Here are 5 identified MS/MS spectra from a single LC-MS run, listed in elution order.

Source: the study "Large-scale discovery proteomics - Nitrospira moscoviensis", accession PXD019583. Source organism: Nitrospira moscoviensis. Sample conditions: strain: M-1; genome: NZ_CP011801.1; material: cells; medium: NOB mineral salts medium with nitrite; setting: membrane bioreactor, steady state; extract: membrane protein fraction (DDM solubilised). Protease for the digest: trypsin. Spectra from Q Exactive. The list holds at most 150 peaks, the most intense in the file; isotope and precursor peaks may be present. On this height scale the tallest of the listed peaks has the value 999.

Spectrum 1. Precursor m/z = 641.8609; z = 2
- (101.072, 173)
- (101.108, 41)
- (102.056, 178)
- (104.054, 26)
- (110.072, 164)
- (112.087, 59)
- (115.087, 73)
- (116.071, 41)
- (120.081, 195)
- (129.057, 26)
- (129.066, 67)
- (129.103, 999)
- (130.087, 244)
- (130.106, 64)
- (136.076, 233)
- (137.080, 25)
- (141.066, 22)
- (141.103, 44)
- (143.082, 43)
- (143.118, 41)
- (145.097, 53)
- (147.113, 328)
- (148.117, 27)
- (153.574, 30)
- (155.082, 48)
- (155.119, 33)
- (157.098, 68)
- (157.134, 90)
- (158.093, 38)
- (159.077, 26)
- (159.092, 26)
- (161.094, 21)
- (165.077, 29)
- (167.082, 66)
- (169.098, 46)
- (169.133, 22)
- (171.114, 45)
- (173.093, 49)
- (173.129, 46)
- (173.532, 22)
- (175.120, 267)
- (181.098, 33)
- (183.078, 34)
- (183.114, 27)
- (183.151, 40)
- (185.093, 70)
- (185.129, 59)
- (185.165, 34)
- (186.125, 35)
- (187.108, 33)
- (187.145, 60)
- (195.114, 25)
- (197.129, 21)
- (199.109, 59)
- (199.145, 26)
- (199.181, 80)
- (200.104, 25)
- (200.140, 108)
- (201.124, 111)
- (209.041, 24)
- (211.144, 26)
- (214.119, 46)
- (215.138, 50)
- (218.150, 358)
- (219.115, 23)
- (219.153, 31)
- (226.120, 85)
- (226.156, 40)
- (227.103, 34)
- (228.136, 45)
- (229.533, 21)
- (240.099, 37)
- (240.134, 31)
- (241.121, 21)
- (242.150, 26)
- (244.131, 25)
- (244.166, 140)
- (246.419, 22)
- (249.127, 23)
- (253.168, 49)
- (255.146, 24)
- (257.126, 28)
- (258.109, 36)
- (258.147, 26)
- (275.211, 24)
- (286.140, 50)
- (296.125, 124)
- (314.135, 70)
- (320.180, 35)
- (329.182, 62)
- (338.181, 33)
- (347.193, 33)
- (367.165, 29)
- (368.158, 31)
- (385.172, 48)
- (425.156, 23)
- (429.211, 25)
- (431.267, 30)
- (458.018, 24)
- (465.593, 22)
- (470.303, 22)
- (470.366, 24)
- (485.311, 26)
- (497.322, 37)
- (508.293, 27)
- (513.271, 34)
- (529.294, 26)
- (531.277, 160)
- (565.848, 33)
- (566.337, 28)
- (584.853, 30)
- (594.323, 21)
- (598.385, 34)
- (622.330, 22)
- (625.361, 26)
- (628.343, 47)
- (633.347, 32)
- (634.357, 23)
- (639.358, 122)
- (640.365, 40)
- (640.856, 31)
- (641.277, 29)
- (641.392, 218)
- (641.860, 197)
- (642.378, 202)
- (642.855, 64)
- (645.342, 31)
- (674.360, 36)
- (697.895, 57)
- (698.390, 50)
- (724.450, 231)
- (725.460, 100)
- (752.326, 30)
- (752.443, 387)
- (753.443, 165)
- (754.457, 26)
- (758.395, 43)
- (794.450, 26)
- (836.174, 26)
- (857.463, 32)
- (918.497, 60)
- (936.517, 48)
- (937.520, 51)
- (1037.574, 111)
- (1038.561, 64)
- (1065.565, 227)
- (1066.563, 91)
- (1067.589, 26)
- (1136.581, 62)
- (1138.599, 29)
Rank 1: (+27.99)-RLQVGGLPSEAK (strong, 85%); something else (very weak, 15%)
Mods: formylation on the N-terminus | Backbone bonds with an ion: 7 of 11 | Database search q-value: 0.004 | Protein's organism: Nitrospira moscoviensis | Measured neutral mass: 1281.707 Da
Peaks accounted for:
101.072 → Q immonium
101.108 → K immonium
102.056 → E immonium
112.087 → R-NH3 immonium
129.103 → y1-H2O
130.087 → y1-NH3
130.106 → y1-H2O isotope
147.113 → y1
148.117 → y1 isotope
200.140 → y2-H2O
201.124 → y2-NH3
214.119 → int. VGG
218.150 → y2
219.153 → y2 isotope
228.136 → int. GGL
296.125 → int. PSE-H2O
314.135 → int. PSE
320.180 → b6^2
329.182 → y3-H2O
347.193 → y3
385.172 → int. PSEA
508.293 → b4-NH3
513.271 → y5-H2O
531.277 → y5
622.330 → b6-NH3
633.347 → precursor-NH3^2
639.358 → b6
640.365 → b6 isotope
641.860 → precursor^2
724.450 → a7
752.443 → b7
753.443 → b7 isotope
758.395 → y8
857.463 → y9
936.517 → b9
937.520 → b9 isotope
1037.574 → a10
1065.565 → b10
1066.563 → b10 isotope

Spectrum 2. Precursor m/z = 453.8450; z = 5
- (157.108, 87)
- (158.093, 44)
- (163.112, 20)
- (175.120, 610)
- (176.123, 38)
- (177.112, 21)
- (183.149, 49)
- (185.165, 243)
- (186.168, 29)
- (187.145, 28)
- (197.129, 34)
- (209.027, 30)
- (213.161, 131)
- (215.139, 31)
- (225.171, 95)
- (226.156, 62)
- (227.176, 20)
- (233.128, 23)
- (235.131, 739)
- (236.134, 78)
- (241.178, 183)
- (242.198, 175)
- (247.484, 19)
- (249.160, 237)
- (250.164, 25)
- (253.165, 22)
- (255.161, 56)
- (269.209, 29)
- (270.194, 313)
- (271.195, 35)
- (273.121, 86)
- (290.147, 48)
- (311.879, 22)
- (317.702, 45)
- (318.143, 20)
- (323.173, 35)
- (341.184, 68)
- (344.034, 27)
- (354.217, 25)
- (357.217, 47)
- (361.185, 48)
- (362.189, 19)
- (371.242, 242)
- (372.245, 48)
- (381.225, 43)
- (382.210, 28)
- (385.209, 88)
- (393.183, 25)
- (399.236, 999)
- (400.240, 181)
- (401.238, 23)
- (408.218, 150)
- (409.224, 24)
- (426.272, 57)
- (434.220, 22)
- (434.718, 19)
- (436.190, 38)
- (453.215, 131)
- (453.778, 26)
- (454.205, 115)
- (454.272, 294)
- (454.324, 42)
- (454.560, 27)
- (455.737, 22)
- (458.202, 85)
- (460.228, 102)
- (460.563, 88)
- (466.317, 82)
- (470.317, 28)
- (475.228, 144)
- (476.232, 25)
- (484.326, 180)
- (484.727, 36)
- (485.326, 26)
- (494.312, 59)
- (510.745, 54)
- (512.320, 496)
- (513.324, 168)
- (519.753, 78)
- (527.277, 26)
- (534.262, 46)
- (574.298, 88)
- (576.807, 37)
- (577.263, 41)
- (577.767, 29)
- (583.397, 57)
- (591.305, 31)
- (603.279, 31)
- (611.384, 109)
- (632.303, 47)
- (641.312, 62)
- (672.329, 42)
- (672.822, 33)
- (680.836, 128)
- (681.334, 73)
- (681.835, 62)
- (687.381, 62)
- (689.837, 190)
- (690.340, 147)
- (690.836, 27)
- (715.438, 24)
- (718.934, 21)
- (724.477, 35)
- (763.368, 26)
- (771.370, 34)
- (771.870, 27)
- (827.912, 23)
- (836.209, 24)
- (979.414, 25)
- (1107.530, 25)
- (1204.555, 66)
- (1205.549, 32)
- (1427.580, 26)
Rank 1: RIEIVLYPKDLAEIVNADR and a calcium ion in place of two protons (+37.947 Da), position not fixed by the fragments (strong, 90%)
Protein's organism: Nitrospira moscoviensis | Measured neutral mass: 2264.189 Da
Peaks accounted for:
157.108 → y1-H2O
158.093 → y1-NH3
175.120 → y1
176.123 → y1 isotope
185.165 → int. IV-CO
186.168 → int. IV-CO isotope
213.161 → int. IV
226.156 → int. PK
242.198 → a2
253.165 → b2-NH3
270.194 → b2
271.195 → b2 isotope
273.121 → y2-NH3
290.147 → y2
341.184 → int. PKD
357.217 → int. KDL
361.185 → y3
362.189 → y3 isotope
371.242 → a3
372.245 → a3 isotope
381.225 → b3-H2O
382.210 → b3-NH3
399.236 → b3
400.240 → b3 isotope
458.202 → y4-NH3
460.228 → y12^3
460.563 → y12^3 isotope
475.228 → y4
476.232 → y4 isotope
484.326 → a4
485.326 → a4 isotope
494.312 → b4-H2O
510.745 → y9-H2O^2
512.320 → b4
513.324 → b4 isotope
519.753 → y9^2
574.298 → y5
577.263 → y10^2
577.767 → y10^2 isotope
583.397 → a5
611.384 → b5
632.303 → y11-H2O^2
641.312 → y11^2
680.836 → y12-H2O^2
681.334 → y12-H2O^2 isotope
681.835 → y12-H2O^2 2nd isotope
687.381 → y6
689.837 → y12^2
690.340 → y12^2 isotope
690.836 → y12^2 2nd isotope
724.477 → b6
771.370 → y13^2
771.870 → y13^2 isotope
827.912 → y14^2

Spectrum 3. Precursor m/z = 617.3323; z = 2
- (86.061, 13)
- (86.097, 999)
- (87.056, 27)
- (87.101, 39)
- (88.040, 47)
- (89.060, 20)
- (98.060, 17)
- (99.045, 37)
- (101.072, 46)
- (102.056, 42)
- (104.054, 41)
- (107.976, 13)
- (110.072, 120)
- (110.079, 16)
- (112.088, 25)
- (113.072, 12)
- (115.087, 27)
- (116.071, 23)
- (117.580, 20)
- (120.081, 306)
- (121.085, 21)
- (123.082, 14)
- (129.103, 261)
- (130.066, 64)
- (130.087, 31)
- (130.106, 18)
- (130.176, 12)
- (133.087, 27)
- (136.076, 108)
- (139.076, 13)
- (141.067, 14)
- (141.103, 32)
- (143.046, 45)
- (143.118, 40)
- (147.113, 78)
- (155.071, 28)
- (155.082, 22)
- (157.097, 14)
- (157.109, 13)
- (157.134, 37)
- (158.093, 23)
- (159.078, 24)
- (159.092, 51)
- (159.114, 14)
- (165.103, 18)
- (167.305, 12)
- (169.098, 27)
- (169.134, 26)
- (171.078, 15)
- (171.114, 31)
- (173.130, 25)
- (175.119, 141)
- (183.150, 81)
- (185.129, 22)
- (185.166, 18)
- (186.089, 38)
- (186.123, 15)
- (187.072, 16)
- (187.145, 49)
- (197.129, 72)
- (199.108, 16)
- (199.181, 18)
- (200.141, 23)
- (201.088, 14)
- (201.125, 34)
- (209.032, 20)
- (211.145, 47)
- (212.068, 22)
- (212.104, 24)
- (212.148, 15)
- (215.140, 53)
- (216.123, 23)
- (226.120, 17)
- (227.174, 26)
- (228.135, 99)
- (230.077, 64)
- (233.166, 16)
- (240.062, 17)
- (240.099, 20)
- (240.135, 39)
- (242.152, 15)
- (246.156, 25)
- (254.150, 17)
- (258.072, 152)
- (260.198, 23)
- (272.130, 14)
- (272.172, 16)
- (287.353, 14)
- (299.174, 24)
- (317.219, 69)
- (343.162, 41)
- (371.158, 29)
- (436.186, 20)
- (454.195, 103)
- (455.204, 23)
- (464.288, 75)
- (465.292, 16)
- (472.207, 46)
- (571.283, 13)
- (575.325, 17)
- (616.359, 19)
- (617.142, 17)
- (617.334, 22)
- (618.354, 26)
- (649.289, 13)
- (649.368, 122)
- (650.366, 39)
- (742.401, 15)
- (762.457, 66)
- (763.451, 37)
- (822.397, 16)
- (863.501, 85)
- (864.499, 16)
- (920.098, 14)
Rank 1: (+27.99)-GGDITLGQFGLK (strong, 85%); something else (very weak, 15%)
Mods: formylation on the N-terminus | Backbone bonds with an ion: 9 of 11 | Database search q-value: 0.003 | Protein's organism: Nitrospira moscoviensis | Measured neutral mass: 1232.650 Da
Peaks accounted for:
86.097 → L/I immonium
87.101 → L/I immonium isotope
88.040 → D immonium
101.072 → Q immonium
120.081 → F immonium
121.085 → F immonium isotope
129.103 → y1-H2O
130.087 → y1-NH3
130.106 → y1-H2O isotope
143.046 → b2
143.118 → int. LG-CO
147.113 → y1
158.093 → int. GQ-CO
171.114 → int. LG
186.089 → int. GQ
187.145 → int. IT-CO
197.129 → int. IT-H2O
215.140 → int. IT
230.077 → a3
240.062 → b3-H2O
258.072 → b3
260.198 → y2
299.174 → int. LGQ
317.219 → y3
343.162 → a4
371.158 → b4
454.195 → b5-H2O
464.288 → y4
465.292 → y4 isotope
472.207 → b5
575.325 → y5-NH3
617.334 → precursor^2
649.368 → y6
650.366 → y6 isotope
762.457 → y7
863.501 → y8
864.499 → y8 isotope

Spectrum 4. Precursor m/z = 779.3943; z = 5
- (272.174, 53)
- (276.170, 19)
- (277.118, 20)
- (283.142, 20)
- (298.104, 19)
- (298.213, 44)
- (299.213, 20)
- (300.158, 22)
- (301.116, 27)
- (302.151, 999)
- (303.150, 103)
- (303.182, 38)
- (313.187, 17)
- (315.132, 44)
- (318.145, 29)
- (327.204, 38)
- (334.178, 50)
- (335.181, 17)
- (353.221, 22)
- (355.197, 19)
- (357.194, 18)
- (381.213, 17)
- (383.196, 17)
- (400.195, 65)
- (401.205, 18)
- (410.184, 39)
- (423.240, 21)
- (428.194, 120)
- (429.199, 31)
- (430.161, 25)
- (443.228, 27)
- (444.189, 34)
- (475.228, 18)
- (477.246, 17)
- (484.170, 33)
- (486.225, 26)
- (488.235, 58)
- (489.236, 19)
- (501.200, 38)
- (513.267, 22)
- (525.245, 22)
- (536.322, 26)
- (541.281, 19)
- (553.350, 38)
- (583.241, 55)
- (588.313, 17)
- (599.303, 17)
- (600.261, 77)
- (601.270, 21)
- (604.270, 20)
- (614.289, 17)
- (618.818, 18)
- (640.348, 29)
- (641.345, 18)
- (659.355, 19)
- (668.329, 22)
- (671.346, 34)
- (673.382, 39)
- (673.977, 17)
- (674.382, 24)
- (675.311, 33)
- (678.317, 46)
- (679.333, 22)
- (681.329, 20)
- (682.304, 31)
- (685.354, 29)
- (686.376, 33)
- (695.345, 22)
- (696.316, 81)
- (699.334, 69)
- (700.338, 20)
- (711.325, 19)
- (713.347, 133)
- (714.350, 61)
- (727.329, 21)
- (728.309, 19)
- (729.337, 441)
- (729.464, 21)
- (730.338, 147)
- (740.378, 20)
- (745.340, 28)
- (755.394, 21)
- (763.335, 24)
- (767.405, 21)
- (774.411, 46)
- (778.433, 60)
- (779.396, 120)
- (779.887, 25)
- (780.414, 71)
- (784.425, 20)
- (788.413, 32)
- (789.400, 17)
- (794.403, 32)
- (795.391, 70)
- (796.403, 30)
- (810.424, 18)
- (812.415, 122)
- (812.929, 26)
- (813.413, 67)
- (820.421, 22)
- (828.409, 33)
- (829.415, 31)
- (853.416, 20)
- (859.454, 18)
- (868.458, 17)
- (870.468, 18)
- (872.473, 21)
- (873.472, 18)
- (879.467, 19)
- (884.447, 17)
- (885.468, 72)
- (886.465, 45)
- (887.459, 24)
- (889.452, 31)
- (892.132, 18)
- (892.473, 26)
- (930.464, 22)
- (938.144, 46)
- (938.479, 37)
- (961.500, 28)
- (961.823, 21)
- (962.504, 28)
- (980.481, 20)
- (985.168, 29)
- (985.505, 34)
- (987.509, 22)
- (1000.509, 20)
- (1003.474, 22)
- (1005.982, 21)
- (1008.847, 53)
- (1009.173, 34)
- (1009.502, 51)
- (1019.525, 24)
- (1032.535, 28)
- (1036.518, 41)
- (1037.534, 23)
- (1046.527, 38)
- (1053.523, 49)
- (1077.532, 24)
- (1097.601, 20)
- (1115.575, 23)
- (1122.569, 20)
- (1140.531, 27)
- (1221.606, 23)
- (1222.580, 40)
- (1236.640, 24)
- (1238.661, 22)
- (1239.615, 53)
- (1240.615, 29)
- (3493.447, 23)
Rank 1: VAWLSFKEIGVMPEHPGPPPENNQGFFPDHLFTR isolated at M+2 (strong, 85%); something else (very weak, 15%)
Mods: none | Backbone bonds with an ion: 11 of 33 | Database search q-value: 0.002 | Protein's organism: Nitrospira moscoviensis | Measured neutral mass: 3891.935 Da (M+2 peak)
Peaks accounted for:
276.170 → y2
357.194 → b3
423.240 → y3
443.228 → y7^2
536.322 → y4
618.818 → y10^2
659.355 → b18^3
673.382 → y5
674.382 → y5 isotope
686.376 → b6-H2O
788.413 → y6
885.468 → y7
886.465 → y7 isotope
1032.535 → y8
1236.640 → y10
1239.615 → b33^3

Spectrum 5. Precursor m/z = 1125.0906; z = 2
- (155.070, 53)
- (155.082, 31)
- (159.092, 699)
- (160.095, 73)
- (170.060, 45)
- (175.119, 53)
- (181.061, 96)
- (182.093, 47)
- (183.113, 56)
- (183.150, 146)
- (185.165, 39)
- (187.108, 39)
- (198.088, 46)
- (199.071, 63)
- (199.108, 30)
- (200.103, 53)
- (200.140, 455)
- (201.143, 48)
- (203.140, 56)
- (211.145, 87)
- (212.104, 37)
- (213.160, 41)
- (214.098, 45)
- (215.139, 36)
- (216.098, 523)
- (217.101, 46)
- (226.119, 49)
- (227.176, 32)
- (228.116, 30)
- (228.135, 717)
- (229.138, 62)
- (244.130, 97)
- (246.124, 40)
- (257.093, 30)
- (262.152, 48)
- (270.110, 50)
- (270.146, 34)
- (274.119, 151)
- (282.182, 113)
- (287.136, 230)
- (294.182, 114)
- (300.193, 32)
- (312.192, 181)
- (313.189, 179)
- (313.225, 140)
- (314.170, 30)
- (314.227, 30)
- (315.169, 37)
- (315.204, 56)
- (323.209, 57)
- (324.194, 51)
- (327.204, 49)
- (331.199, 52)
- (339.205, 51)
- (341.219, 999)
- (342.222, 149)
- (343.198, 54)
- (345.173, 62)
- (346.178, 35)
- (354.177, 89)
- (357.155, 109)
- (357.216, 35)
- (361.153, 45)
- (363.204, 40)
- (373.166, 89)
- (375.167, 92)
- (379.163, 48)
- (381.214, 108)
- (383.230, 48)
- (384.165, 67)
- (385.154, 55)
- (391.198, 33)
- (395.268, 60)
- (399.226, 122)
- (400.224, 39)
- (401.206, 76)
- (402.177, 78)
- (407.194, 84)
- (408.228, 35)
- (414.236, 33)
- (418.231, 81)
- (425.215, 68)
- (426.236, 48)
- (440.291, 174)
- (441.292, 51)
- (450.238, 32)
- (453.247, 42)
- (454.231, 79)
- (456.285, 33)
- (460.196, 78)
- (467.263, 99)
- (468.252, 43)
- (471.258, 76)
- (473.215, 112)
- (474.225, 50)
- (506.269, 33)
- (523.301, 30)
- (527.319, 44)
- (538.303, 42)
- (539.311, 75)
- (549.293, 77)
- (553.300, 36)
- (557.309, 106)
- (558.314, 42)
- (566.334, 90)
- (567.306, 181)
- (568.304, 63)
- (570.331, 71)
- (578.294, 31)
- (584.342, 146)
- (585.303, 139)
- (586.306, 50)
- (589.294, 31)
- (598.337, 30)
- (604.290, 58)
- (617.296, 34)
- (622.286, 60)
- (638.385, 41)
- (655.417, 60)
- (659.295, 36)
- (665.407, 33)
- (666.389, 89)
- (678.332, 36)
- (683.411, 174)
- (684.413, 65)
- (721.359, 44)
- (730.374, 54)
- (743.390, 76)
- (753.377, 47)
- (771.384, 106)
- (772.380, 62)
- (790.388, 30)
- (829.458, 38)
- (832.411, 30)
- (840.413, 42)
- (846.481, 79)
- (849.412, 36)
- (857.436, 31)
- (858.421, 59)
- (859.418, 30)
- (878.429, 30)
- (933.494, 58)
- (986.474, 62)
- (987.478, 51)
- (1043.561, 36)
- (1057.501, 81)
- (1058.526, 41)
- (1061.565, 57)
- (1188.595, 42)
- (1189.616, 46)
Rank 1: NLIVSGVYSQPITSWWSQAL (very strong, 99%)
Mods: none | Backbone bonds with an ion: 12 of 19 | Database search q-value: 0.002 | Protein's organism: Nitrospira moscoviensis | Measured neutral mass: 2248.167 Da | Cleavage: one end was not made by the enzyme
Peaks accounted for:
159.092 → W immonium
160.095 → W immonium isotope
183.150 → int. PI-CO
185.165 → int. IV-CO
187.108 → int. VS
198.088 → int. SQ-H2O
200.103 → int. QA
200.140 → a2
201.143 → a2 isotope
203.140 → y2
211.145 → int. PI
213.160 → int. IV
215.139 → int. IT
216.098 → int. SQ
217.101 → int. SQ isotope
226.119 → int. QP
227.176 → int. LI
228.135 → b2
229.138 → b2 isotope
244.130 → int. VSG
246.124 → int. SW-CO
274.119 → int. SW
282.182 → int. IVS-H2O
287.136 → int. SQA
294.182 → int. PIT-H2O
300.193 → int. IVS
312.192 → int. PIT
313.189 → y3-H2O
313.225 → a3
314.170 → y3-NH3
314.227 → a3 isotope
323.209 → b3-H2O
324.194 → b3-NH3
331.199 → y3
339.205 → int. QPI
341.219 → b3
342.222 → b3 isotope
343.198 → int. VSGV
345.173 → int. WW-CO
357.155 → int. TSW-H2O
357.216 → int. IVSG
361.153 → int. YSQ-H2O
373.166 → int. WW
375.167 → int. TSW
379.163 → int. YSQ
384.165 → int. WSQ-H2O
399.226 → int. PITS
401.206 → y4-NH3
402.177 → int. WSQ
407.194 → int. SGVY
418.231 → y4
426.236 → int. SQPI
440.291 → b4
441.292 → b4 isotope
460.196 → int. SWW
473.215 → int. WSQA
527.319 → b5
566.334 → b6-H2O
584.342 → b6
585.303 → int. PITSW
586.306 → int. PITSW isotope
655.417 → a7
666.389 → b7-NH3
683.411 → b7
684.413 → b7 isotope
771.384 → int. PITSWW
790.388 → y6
846.481 → b8
1043.561 → b10-H2O
1061.565 → b10